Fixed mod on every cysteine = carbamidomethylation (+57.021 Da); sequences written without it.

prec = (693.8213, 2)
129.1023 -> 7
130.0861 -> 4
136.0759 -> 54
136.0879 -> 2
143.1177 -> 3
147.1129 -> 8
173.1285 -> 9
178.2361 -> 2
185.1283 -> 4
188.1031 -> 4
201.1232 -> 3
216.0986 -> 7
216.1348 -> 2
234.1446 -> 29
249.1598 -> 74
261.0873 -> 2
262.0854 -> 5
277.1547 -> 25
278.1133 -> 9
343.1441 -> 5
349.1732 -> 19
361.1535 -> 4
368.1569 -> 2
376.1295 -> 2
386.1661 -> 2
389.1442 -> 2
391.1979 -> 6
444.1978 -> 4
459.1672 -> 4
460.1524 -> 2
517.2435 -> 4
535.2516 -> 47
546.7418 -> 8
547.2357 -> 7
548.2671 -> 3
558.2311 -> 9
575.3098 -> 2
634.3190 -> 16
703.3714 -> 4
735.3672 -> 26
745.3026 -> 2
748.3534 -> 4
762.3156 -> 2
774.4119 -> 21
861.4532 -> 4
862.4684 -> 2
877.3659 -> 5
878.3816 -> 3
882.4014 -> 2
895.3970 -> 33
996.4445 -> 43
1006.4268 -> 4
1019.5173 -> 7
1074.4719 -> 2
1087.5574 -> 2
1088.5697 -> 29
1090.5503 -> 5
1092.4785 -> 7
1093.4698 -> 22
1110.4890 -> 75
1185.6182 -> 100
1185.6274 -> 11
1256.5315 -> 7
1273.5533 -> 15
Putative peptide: LYNTCTVWDSK
Assignment confidence: 0.99
Share of listed intensity explained: 70% | Bonds covered: 10 of 10 | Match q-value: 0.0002 | From protein: omega-amidase (LOC113493809, A0A7E5VHE9) | Position in protein: 126-136 | Protein's organism: Trichoplusia ni | Residues the ladder does not order: none
Peak identities:
m/z 147.11: y1
m/z 234.14: y2
m/z 349.17: y3
m/z 535.25: y4
m/z 634.32: y5
m/z 735.37: y6
m/z 895.40: y7
m/z 996.44: y8
m/z 1110.49: y9
m/z 1273.55: y10
m/z 277.15: b2
m/z 391.20: b3
m/z 129.10: y1-H2O
m/z 130.09: y1-NH3
m/z 216.13: y2-H2O
m/z 517.24: y4-H2O
m/z 1092.48: y9-H2O
m/z 1093.47: y9-NH3
m/z 546.74: y9-H2O²⁺
m/z 547.24: y9-NH3²⁺
m/z 1256.53: y10-NH3
m/z 249.16: a2
m/z 173.13: internal TV-CO
m/z 188.10: internal NT-CO
m/z 201.12: internal TV
m/z 216.10: internal NT
m/z 262.09: internal TC
m/z 278.11: internal YN
m/z 343.14: internal CTV-H2O
m/z 361.15: internal CTV
m/z 376.13: internal NTC
m/z 389.14: internal WDS
m/z 136.08: imm. Y

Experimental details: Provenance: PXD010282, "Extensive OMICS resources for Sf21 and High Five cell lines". The study covers Spodoptera frugiperda and Trichoplusia ni. The sample: strain: High Five; material: cells; extract: tryptic peptides, high pH reversed-phase prefractionated; method: MaxQuant Andromeda peak list, HCD FTMS. Enzyme: trypsin. The peak lists were processed by MaxQuant, which moves fragments of known charge to their 1+ m/z.